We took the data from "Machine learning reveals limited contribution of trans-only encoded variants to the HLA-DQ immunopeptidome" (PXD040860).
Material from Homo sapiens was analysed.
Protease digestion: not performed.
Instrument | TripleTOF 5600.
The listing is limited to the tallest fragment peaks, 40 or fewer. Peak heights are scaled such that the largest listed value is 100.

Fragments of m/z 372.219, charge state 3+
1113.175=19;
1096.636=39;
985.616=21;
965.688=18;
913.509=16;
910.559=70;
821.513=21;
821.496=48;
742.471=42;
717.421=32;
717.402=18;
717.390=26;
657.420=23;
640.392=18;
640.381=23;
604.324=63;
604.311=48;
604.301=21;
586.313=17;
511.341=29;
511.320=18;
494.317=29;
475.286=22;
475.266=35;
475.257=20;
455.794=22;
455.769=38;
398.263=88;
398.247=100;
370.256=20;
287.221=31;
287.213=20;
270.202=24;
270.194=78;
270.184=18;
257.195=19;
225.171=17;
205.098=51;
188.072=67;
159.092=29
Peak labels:
y1	205.098
y4	475.266
y5	604.311
y6	717.390
b2	270.194
b3	398.247
b4	511.341
b5	640.381
b8	910.559
b8++	455.769
y5-H2O	586.313
b4-NH3	494.317
b7-H2O	821.496
a3	370.256
immonium W	159.092
Leading candidate: RLQLEKAAW
How sure: confident, 99%
Modifications: none
Elemental formula: C51H83N15O13
Matched intensity: 47%
Protein match: Ubiquitin carboxyl-terminal hydrolase 48 (USP48, Q86UV5)
Species: Homo sapiens
Precursor neutral mass: 1113.635 Da